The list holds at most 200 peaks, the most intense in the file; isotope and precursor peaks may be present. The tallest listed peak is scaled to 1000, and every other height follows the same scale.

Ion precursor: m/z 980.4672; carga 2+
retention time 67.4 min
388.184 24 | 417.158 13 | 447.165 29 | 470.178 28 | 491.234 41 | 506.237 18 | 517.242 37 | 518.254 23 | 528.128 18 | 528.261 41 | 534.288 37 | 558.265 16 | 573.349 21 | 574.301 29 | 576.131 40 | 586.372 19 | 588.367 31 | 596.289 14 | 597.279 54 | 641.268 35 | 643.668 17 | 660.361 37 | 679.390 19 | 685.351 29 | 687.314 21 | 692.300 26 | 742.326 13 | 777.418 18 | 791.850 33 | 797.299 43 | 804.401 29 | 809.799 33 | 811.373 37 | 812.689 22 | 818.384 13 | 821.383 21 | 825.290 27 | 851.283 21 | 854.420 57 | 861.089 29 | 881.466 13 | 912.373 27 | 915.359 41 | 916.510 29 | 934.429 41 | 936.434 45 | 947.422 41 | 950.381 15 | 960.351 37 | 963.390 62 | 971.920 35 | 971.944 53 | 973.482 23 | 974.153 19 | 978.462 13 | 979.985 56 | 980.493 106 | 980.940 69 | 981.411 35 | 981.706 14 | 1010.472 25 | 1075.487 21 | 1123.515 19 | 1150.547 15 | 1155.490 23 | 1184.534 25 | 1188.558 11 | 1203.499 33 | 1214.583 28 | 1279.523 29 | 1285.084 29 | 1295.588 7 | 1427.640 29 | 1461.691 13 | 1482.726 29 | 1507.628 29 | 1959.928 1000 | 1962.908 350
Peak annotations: 641.268 = y5; 811.373 = y7 +GI; 1184.534 = y10 +C(cam)VN; 534.288 = b4; 936.434 = b7 +LEC(cam); 518.254 = b8^2 +V; 1188.558 = b10-H2O; 971.944 = prec-NH3^2; 1959.928 = prec
Likeliest peptide: KEYLLEC(cam)VNGIGMDYR, probability 90%
Modifications: carbamidomethylation on C7 | Share of listed intensity explained: 35% | Bond coverage: 6 of 15 | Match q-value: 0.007 | From protein: Plasminogen (LOC113120498, A0A6P6RM09) | Residues: 104-119 | Measured neutral mass: 1958.920 Da

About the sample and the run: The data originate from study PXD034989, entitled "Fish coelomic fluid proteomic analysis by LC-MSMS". Digested with trypsin. The mass spectrometer used for acquisition was timsTOF Pro.